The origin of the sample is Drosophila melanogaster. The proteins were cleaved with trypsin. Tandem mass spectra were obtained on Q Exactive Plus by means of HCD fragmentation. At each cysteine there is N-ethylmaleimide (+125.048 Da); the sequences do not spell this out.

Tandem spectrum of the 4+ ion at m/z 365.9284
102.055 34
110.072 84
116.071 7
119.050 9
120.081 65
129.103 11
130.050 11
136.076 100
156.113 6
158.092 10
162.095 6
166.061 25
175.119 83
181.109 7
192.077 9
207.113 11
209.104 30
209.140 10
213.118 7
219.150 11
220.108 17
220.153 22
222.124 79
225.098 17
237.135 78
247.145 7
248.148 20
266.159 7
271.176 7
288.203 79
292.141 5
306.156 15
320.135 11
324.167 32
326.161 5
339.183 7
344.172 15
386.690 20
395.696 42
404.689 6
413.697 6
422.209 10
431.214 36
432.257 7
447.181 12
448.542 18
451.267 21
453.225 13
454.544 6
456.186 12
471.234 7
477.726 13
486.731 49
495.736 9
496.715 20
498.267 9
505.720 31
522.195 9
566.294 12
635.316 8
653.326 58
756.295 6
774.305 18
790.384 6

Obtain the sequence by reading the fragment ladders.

Precursor (4+) at m/z 365.9284: neutral mass 1459.684 Da.

y ladder, starting at 19.018 for water plus a proton, read from the C-terminus:
y1 175.119: +156.101 = R
y2 288.203: +113.084 = L/I
y3 451.267: +163.064 = Y
y4 566.294: +115.027 = D
y5 653.326: +87.032 = S
y6 790.384: +137.058 = H
From the final y ion to the whole peptide (MH+): 670.31 = a gap that this step does not resolve

b ions read from the N-terminal end; the starting point is a proton (1.007):
b2 237.135: +236.128 = a gap, perhaps H + V
b3 324.167: +87.032 = S
b4 471.234: +147.067 = F

From b 471.234, y 790.384 and the neutral mass: 200.08 = a gap, perhaps A + E

From these steps alone: <236.128>SF<200.08>HSDYLR. Each L may be isoleucine.

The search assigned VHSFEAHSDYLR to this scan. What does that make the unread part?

236.128 Da is VH, whose residues add up to 236.127.
200.08 Da is EA, whose residues add up to 200.080.
Its calculated mass is 1459.684 Da, and the precursor gives 1459.684.

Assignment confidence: 99%
Peak labels: imm. E (102.055), imm. H (110.072), imm. F (120.081), imm. Y (136.076), y1-NH3 (158.092), y1 (175.119), int(AH-CO) (181.109), int(AH) (209.104), a2 (209.140), int(HS) (225.098), b2 (237.135), y2-NH3 (271.176), y2 (288.203), b3-H2O (306.156), b3 (324.167), y6-H2O^2+ (386.690), y6^2+ (395.696), b7^2+ (404.689), y7-H2O^2+ (422.209), y7^2+ (431.214), y3 (451.267), b4-H2O (453.225), y11^3+ (454.544), b4 (471.234), y8-H2O^2+ (486.731), y8^2+ (495.736), b9-H2O^2+ (496.715), b9^2+ (505.720), y4 (566.294), y5-H2O (635.316), y5 (653.326), y6 (790.384)